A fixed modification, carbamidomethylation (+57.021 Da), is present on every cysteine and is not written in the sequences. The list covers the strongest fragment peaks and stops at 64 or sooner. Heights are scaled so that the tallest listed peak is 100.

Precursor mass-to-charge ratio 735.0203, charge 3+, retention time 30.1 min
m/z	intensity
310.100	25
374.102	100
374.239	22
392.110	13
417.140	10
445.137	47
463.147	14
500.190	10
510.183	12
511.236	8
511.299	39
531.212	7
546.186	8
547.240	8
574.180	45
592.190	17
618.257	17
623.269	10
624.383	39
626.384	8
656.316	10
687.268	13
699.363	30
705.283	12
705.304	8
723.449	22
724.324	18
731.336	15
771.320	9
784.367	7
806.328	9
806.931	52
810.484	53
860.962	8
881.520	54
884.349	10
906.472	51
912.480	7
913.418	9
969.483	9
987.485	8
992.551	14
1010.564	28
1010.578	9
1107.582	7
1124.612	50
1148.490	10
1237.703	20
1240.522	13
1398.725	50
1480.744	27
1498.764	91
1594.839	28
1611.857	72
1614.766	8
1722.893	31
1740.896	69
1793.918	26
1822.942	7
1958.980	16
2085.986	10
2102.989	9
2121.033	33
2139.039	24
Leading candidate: EDM[+15.9949]AELTCLNEASVLHNLK, very high, 99%
Mods: oxidation on M3; Calculated monoisotopic mass: 2202.0297 Da; Error: +4.3 ppm; Intensity explained: 69%; Bonds covered: 15 of 18; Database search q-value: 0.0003; Neutral mass: 2202.039 Da; Specificity: one end was not made by the enzyme; Order taken from the database: E1-D2, N17-K19
What each peak is: 374.102 (b3-H2O), 374.239 (y3), 392.110 (b3), 445.137 (b4-H2O), 463.147 (b4), 511.299 (y4), 574.180 (b5-H2O), 592.190 (b5), 624.383 (y5), 687.268 (b6-H2O), 699.363 (y12²⁺), 705.283 (b6), 723.449 (y6), 806.328 (b7), 810.484 (y7), 881.520 (y8), 906.472 (y16²⁺), 992.551 (y9-H2O), 1010.564 (y9), 1107.582 (y10-NH3), 1124.612 (y10), 1237.703 (y11), 1480.744 (y13-H2O), 1498.764 (y13), 1594.839 (y14-NH3), 1611.857 (y14), 1722.893 (y15-H2O), 1740.896 (y15), 1793.918 (y16-H2O), 1958.980 (y17)

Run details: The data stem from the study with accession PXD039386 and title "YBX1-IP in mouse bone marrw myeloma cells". The specimen is from Mus musculus. Recorded for this sample: material: bone marrow myeloma cells; treatment: immunoprecipitation with anti-YBX1 antibody; extract: YBX1 immunoprecipitate, in-gel trypsin digest. Digested with trypsin. Setup: Q Exactive HF, CID.